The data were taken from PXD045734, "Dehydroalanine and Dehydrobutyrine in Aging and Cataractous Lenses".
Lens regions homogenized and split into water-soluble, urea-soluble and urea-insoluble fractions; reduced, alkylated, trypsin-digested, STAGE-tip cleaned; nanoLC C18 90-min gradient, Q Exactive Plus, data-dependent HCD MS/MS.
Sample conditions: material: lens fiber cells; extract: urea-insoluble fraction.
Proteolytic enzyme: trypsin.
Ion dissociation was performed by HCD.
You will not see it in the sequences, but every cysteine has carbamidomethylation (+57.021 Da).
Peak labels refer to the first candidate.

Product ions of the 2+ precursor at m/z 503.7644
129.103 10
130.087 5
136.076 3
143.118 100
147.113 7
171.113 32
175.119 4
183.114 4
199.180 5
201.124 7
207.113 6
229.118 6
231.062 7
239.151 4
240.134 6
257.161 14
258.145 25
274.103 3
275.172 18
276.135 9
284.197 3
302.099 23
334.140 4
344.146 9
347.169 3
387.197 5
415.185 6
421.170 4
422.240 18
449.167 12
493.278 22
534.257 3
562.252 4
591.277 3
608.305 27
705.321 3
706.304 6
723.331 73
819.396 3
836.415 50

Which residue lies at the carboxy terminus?
Residue: lysine (K).

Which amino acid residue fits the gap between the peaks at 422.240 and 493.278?
Measured gap 71.038 versus residue mass 71.037: a match to alanine (A).

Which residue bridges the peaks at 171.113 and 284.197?
Delta = 113.084; match: leucine or isoleucine (L/I) (residue mass 113.084).

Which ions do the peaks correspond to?
y1-H2O+ 129.10
y1-NH3+ 130.09
a2+ 143.12
y1+ 147.11
b2+ 171.11
internal LN(+0.98)-CO 201.12
internal LN(+0.98) 229.12
internal N(+0.98)D 231.06
y2-H2O+ 257.16
y2-NH3+ 258.15
y2+ 275.17
internal FQ 276.14
b3+ 284.20
internal N(+0.98)DA 302.10
internal DAF 334.14
internal LN(+0.98)D 344.15
internal AFQ 347.17
internal LN(+0.98)DA 415.19
y3+ 422.24
internal N(+0.98)DAF 449.17
y4+ 493.28
y5-NH3+ 591.28
y5+ 608.31
y6-H2O+ 705.32
y6-NH3+ 706.30
y6+ 723.33
y7-NH3+ 819.40
y7+ 836.42

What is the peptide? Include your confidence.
{"GLLN(+0.98)DAFQK": "99%"}

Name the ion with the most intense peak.
m/z 143.118 is due to a2+, that is, the first 2 residues (GL), charge 1+, minus CO.

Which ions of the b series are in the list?
b2 and b3.

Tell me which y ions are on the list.
y1, y2, y3, y4, y5, y6 and y7.